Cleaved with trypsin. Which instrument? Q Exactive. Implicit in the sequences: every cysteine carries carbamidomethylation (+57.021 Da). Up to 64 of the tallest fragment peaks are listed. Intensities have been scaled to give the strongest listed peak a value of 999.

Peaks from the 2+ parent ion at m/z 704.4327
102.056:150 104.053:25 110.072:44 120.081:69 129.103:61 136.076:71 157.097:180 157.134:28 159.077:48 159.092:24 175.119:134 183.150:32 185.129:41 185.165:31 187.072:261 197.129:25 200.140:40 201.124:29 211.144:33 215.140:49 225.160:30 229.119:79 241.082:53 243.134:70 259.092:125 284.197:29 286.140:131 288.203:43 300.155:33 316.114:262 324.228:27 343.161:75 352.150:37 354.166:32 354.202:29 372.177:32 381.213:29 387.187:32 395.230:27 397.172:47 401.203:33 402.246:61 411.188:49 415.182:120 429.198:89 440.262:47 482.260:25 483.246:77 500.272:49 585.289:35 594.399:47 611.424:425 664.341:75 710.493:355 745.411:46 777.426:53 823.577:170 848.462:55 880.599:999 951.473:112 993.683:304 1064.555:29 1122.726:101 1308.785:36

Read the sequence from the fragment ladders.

In neutral form, the 2+ precursor at m/z 704.4327 has a mass of 1406.851 Da.

y ladder as read from the C-terminus, with water plus a proton (19.018) as the base:
y1 175.119: +156.101 = R
y2 288.203: +113.084 = L/I
y ion 611.424: +323.221 = residues not identified by this step
y ion 710.493: +99.069 = V
y ion 823.577: +113.084 = L/I
y ion 880.599: +57.022 = G
y ion 993.683: +113.084 = L/I
y ion 1122.726: +129.043 = E
y ion 1308.785: +186.059 = a gap that could be A + D, or E + G
The whole peptide (MH+) lies 99.07 above the last y ion, matching V

b ladder from the N-terminus, baseline proton = 1.007:
b ion 157.097: +156.090 = a gap that could be R, or G + V
b ion 286.140: +129.043 = E
b ion 415.182: +129.042 = E
b ion 585.289: +170.107 = a gap that could be A + V, or G + L/I

Given the precursor mass, the b ion at 157.097 and the y ion at 1308.785 break bonds that are 57.02 apart: G

Together the steps give VGEELGLV<323.221>LR, with each open stretch written as its mass. L is written for L/I.

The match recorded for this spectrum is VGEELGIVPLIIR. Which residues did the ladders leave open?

323.221 = PLI (calculated 323.221)
The whole peptide comes to 1406.850 Da, against 1406.851 measured.

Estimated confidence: 0.99
Interpreted peaks: {"102.056": "imm. E", "129.103": "a2", "157.097": "b2", "159.077": "internal-GE-CO", "175.119": "y1", "183.150": "internal-PL-CO", "187.072": "internal-GE", "197.129": "internal-VP", "211.144": "internal-PL", "215.140": "internal-EL-CO", "241.082": "internal-EE-H2O", "243.134": "internal-EL", "259.092": "internal-EE", "284.197": "internal-LGI", "286.140": "b3", "288.203": "y2", "300.155": "internal-ELG", "316.114": "internal-GEE", "324.228": "internal-PLI", "354.166": "internal-EEL-H2O", "372.177": "internal-EEL", "387.187": "a4", "397.172": "b4-H2O", "415.182": "b4", "429.198": "internal-GEEL", "585.289": "b6", "594.399": "y5-NH3", "611.424": "y5", "710.493": "y6", "823.577": "y7", "880.599": "y8", "993.683": "y9", "1122.726": "y10", "1308.785": "y12"}